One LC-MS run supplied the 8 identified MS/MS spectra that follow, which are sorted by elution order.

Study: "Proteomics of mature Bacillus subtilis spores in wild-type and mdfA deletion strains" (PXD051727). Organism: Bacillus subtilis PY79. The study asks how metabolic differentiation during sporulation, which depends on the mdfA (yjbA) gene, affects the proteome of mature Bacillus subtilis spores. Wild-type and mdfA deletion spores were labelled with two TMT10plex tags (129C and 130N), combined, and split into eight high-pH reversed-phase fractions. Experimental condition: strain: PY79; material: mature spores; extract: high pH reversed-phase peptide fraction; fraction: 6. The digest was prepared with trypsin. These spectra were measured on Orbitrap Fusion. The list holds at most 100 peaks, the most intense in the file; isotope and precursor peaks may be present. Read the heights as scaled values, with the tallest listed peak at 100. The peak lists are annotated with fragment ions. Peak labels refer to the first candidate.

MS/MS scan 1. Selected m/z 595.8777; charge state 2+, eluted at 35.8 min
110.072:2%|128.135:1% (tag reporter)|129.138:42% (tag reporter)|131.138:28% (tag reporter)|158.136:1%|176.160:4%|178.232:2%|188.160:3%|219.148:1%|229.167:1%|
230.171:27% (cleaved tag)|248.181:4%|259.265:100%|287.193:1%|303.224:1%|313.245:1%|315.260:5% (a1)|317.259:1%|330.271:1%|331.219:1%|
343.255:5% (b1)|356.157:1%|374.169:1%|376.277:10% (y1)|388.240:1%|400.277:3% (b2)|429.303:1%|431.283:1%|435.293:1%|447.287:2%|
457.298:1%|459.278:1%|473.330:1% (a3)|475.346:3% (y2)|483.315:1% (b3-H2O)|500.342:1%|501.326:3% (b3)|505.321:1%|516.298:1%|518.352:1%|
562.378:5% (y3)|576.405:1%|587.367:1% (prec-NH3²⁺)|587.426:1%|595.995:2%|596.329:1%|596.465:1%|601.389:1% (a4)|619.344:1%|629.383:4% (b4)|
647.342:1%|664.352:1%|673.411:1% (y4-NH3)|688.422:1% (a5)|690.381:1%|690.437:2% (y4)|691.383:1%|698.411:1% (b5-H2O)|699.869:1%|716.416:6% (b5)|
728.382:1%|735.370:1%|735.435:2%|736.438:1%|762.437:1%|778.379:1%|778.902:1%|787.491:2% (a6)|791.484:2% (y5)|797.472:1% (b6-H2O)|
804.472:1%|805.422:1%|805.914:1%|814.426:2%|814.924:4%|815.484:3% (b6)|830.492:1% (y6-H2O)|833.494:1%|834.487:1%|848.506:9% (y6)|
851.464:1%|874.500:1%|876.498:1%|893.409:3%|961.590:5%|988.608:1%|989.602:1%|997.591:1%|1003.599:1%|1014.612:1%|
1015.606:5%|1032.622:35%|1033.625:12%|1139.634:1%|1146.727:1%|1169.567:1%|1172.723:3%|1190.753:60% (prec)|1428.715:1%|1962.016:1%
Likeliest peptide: (tmt)-LGTQSVK(tmt)
Confidence in the match: confident, 99%

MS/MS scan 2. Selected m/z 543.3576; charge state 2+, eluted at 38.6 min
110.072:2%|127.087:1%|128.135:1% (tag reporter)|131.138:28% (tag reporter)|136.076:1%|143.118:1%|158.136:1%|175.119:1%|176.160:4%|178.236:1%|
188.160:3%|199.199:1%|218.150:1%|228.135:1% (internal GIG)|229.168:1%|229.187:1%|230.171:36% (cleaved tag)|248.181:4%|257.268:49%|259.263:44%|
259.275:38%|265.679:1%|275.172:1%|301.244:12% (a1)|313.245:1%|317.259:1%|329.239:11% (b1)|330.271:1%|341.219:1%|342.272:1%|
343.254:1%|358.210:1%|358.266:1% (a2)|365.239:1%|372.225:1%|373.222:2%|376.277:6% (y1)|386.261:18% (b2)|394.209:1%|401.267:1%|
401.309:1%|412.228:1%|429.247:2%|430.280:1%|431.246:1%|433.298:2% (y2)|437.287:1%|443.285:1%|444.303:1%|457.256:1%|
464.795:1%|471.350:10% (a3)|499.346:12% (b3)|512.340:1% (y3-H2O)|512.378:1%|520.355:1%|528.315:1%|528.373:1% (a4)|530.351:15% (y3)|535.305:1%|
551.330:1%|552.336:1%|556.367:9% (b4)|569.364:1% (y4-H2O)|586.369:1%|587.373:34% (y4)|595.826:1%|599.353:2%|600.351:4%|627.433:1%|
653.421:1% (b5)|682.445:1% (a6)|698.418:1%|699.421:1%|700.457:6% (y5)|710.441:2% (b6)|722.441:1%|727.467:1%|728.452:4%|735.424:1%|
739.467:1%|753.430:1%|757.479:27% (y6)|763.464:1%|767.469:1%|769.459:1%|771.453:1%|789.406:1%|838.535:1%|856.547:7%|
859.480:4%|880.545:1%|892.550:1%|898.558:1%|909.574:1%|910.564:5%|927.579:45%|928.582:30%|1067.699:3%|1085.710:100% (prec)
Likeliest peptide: (tmt)-VGIGPGK(tmt)
Confidence in the match: confident, 99%

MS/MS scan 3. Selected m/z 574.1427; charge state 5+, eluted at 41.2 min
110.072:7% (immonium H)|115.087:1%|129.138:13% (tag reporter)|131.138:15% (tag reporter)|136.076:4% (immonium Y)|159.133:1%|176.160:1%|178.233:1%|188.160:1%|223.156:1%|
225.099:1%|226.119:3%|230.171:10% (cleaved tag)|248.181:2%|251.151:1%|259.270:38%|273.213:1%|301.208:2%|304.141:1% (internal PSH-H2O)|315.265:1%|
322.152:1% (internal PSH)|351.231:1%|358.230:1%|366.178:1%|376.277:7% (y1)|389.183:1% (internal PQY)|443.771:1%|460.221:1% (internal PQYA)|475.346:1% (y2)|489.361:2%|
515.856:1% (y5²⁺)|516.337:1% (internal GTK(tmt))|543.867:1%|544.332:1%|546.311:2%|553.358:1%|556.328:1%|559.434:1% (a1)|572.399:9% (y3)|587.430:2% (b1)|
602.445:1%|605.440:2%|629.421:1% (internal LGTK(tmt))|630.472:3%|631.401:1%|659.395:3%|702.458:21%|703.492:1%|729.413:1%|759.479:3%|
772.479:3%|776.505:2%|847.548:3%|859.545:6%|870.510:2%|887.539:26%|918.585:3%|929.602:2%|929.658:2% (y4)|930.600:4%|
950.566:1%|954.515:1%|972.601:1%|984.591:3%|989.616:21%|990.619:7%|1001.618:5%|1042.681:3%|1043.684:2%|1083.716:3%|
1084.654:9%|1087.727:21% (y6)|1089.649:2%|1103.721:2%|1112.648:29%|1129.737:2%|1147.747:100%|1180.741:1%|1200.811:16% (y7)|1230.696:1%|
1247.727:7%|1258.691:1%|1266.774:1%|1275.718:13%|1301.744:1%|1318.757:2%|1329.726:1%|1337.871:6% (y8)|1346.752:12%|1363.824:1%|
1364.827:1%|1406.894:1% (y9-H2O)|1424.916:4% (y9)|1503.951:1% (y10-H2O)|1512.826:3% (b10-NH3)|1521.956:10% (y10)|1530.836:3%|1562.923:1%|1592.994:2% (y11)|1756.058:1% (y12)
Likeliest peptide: (tmt)-K(tmt)NGQPQYAPSHLGTK(tmt)PVK(tmt)
Confidence in the match: fairly confident, 90%
Further peaks fit a co-eluting peptide: (tmt)-AGSTLIK(tmt), charge 2, m/z 574.38; its peaks: b2 358.230, y2 489.361, b4 546.311, y3 602.445, b5 659.395, y4 703.492, b6 772.479, y6 847.548

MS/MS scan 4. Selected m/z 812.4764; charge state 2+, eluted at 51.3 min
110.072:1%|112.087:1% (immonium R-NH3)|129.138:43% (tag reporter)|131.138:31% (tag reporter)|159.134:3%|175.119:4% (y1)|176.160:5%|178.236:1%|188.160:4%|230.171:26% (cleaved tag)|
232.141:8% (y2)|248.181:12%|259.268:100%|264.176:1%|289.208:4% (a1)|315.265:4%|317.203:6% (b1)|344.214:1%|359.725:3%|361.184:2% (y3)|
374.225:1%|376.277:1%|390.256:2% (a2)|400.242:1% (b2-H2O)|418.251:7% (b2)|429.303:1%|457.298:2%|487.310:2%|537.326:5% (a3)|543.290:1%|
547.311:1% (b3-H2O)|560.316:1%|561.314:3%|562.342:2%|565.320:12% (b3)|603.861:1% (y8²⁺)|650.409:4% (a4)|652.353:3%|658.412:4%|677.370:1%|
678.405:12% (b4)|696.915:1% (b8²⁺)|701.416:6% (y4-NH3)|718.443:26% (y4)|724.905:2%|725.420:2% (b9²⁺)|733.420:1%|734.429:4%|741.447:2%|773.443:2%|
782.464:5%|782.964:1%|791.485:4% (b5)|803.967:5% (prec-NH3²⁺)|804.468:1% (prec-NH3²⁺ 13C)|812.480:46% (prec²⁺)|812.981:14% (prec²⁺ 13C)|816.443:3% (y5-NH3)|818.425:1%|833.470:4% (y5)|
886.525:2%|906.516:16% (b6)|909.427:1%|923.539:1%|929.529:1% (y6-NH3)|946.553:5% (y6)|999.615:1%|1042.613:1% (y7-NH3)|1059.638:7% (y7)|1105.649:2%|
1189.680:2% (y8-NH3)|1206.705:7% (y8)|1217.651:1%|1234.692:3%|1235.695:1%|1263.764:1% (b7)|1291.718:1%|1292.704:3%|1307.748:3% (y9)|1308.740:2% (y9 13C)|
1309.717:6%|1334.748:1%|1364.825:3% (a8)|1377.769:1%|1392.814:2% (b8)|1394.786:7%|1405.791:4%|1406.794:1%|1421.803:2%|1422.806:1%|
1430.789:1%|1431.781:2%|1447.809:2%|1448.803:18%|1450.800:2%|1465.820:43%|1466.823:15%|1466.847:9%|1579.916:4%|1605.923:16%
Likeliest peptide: (tmt)-STFLIDK(tmt)EGR
Confidence in the match: confident, 99%

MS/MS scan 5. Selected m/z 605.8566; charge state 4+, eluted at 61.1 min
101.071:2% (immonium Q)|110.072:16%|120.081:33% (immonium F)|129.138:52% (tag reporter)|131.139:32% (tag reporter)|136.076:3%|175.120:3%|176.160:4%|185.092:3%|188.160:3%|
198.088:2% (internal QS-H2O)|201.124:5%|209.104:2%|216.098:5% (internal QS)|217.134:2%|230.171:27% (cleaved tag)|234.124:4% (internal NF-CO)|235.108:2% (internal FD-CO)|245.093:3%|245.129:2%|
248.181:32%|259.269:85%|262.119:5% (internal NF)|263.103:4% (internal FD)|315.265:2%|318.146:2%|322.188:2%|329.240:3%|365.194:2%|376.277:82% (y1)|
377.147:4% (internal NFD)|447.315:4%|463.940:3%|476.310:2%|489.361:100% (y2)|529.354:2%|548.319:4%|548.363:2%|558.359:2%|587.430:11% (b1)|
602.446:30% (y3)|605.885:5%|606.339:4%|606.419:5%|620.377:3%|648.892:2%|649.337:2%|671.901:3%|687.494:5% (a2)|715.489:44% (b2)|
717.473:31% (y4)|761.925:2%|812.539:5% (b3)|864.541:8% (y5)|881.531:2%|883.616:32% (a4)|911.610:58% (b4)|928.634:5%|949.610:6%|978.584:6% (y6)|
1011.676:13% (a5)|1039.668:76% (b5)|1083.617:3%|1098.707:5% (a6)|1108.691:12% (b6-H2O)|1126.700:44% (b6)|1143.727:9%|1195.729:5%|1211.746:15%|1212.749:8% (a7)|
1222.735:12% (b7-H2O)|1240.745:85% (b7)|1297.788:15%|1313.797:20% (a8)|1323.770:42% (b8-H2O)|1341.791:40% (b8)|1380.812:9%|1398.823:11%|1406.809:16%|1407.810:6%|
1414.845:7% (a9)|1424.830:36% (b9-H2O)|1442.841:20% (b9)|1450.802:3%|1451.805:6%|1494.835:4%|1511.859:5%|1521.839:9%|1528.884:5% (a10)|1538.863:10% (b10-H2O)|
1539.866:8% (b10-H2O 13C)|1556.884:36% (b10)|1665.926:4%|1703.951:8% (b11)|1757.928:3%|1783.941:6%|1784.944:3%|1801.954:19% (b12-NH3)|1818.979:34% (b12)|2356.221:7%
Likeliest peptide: (tmt)-K(tmt)QPVQSNTTNFDILK(tmt)
Confidence in the match: confident, 99%

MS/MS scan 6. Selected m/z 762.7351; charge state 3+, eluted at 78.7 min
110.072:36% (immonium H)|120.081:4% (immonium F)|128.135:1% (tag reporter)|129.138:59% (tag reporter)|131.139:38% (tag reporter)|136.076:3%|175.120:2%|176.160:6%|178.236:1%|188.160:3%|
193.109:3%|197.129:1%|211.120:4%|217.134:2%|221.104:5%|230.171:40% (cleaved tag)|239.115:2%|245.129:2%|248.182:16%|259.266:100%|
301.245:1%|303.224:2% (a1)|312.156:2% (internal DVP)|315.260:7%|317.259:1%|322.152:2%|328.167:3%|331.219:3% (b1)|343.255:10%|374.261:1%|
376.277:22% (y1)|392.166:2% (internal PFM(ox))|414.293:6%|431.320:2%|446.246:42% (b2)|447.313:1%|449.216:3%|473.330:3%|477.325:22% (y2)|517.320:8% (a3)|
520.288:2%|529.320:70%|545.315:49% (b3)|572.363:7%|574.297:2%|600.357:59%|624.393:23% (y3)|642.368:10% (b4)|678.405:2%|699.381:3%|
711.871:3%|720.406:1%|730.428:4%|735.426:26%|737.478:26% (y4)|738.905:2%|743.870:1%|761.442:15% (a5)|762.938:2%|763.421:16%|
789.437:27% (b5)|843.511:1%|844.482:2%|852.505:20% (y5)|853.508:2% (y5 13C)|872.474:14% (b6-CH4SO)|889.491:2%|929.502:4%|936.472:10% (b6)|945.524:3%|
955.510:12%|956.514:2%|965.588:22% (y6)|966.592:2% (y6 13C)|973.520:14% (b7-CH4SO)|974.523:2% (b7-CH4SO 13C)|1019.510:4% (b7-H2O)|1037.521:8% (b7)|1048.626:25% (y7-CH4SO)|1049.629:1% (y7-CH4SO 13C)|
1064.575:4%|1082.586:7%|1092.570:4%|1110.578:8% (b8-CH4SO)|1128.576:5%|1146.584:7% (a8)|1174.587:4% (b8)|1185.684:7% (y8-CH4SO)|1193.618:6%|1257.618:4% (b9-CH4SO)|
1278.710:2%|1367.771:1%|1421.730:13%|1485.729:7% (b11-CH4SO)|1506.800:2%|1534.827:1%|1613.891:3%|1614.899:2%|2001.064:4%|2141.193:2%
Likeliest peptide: (tmt)-TDVPFM(ox)THM(ox)LDLFTK(tmt)
Confidence in the match: confident, 99%

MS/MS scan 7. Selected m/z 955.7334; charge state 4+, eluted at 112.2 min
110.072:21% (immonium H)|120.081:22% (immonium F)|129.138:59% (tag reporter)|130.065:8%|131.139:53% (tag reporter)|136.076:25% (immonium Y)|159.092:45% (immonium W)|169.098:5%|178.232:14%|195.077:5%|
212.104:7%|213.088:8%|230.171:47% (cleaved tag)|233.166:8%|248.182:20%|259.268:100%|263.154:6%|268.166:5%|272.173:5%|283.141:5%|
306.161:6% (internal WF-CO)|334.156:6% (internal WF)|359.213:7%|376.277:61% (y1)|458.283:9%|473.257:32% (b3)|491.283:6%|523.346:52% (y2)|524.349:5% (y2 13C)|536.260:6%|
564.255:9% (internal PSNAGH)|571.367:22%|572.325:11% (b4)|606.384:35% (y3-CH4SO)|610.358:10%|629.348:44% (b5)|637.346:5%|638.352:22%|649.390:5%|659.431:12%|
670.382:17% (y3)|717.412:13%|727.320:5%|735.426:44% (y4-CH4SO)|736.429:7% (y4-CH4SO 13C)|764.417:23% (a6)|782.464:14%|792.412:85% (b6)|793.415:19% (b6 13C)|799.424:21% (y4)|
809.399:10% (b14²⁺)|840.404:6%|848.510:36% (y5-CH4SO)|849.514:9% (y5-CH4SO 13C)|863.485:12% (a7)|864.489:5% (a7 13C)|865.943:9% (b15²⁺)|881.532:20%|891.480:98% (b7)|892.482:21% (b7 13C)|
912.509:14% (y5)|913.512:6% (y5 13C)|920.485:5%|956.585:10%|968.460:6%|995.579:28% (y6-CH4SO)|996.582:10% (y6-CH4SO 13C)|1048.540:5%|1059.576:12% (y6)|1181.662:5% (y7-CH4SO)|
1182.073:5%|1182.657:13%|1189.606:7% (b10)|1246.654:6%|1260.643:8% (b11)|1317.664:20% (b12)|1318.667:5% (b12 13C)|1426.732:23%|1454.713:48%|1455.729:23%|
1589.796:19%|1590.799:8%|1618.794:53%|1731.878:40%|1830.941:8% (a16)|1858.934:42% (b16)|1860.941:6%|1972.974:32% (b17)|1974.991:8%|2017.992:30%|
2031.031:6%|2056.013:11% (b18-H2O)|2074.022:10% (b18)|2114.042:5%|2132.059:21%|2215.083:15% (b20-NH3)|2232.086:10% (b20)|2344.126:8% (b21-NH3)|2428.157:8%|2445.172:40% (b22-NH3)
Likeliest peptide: (tmt)-AGDVGYVPSNAGHYIQNTGTETLWFLEM(ox)FK(tmt)
Confidence in the match: confident, 99%

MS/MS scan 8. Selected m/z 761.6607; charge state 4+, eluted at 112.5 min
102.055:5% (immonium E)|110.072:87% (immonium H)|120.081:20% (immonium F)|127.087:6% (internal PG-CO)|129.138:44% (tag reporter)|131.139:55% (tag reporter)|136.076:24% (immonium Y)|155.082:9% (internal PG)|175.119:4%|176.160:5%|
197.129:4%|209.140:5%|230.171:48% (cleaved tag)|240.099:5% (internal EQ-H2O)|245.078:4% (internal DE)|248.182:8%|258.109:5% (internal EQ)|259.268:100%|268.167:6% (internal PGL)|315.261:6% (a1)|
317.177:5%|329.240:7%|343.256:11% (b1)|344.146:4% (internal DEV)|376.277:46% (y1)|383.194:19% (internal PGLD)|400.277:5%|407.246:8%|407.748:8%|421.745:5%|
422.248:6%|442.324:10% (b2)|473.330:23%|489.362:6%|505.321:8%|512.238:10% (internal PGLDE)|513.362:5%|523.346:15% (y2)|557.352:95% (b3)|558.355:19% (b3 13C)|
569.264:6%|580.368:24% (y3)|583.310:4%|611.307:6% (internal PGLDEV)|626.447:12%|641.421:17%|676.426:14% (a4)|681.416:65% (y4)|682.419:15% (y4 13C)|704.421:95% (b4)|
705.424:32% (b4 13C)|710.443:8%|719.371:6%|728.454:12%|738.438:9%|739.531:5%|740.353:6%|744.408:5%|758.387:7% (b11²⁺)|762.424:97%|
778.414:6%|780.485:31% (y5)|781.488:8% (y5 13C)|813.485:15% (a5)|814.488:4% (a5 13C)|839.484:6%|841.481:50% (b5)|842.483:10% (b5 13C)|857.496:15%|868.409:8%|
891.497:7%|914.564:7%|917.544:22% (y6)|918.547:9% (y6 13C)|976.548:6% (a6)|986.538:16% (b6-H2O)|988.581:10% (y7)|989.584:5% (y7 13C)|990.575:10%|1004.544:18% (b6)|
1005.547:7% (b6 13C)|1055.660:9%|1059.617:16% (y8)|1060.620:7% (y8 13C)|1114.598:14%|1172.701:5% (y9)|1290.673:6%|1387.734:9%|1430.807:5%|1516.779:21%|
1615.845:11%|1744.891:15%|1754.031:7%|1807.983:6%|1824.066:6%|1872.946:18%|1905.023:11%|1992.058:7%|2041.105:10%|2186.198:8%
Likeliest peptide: (tmt)-IVDFHYPGLDEVEQLAAHVTGFK(tmt)
Confidence in the match: confident, 99%